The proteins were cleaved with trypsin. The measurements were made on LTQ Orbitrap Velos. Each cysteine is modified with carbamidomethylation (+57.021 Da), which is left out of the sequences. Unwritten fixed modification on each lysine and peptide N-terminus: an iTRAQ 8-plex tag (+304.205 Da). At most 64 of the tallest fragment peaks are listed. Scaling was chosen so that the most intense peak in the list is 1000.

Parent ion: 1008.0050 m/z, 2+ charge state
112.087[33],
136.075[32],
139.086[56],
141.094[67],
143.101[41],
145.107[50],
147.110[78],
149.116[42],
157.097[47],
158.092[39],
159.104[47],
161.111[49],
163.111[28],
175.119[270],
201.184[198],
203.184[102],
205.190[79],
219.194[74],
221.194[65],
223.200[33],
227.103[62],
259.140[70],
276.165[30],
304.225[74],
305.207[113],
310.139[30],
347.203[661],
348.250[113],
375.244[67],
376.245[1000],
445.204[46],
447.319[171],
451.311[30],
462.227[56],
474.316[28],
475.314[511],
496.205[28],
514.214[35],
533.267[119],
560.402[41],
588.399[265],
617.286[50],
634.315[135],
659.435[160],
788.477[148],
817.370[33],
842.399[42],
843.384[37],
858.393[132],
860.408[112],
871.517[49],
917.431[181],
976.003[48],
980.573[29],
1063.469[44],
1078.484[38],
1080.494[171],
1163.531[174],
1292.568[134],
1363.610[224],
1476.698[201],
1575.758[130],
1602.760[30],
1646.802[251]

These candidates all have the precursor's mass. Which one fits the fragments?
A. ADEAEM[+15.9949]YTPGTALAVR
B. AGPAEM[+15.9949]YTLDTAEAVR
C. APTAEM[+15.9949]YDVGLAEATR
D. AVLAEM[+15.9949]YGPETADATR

AVLAEM[+15.9949]YGPETADATR, listed as D. b and y ions matched: 2 for A, 2 for B, 4 for C and 14 for D.

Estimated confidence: very strong
Peaks accounted for: immonium R-NH3 112.087; immonium Y 136.075; y1-NH3 158.092; y1 175.119; int PE 227.103; y2-NH3 259.140; y2 276.165; y3 347.203; a1 348.250; b1 376.245; y4-NH3 445.204; a2 447.319; y4 462.227; b2 475.314; int PETAD 514.214; y5 533.267; a3 560.402; b3 588.399; y6-NH3 617.286; y6 634.315; b4 659.435; b5 788.477; y8-H2O 842.399; y8-NH3 843.384; y8 860.408; b6-CH4SO 871.517; y9 917.431; p-CH4SO^2+ 976.003; y10-NH3 1063.469; y10 1080.494; y11-CH4SO 1163.531; y12-CH4SO 1292.568; y13-CH4SO 1363.610; y14-CH4SO 1476.698; y15-CH4SO 1575.758